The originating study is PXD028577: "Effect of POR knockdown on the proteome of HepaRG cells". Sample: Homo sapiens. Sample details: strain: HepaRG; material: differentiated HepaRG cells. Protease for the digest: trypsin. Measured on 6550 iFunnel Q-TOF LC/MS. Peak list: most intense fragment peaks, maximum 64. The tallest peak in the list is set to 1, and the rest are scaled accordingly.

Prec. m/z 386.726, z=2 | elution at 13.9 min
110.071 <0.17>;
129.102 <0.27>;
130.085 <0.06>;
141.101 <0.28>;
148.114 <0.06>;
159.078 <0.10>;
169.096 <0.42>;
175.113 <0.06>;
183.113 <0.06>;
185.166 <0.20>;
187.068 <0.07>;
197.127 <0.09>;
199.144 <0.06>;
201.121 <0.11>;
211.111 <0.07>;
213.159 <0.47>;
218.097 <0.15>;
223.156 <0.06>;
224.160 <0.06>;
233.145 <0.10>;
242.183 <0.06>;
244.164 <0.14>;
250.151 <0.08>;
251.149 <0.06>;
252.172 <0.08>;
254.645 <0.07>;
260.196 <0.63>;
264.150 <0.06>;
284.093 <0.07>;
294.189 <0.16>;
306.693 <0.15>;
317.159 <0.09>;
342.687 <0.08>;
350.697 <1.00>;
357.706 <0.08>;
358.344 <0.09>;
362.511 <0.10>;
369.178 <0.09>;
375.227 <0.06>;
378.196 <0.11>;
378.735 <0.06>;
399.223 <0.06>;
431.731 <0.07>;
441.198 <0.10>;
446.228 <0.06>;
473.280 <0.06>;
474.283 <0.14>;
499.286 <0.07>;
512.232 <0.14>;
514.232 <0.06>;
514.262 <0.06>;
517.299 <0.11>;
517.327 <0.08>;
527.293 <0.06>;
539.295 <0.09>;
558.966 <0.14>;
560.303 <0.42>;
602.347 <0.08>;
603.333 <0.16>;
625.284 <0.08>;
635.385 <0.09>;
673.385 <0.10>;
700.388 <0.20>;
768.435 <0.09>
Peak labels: 560.303 = y5, 673.385 = y6 +L, 213.159 = b2 +VL, 527.293 = b5 +WGA, 185.166 = a2
Potential peptides:
- VLWGAAR (90%)
Mods: none
Monoisotopic mass: 771.4392 Da
Matched intensity: 14%
Bonds covered: 3 of 6
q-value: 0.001
Protein match: Peptide chain release factor 1-like, mitochondrial (MTRF1L, Q9UGC7)
Location: 5-11
Protein's organism: Homo sapiens
Neutral mass: 771.437 Da
Residues the ladder does not order: W3-A5, A6-R7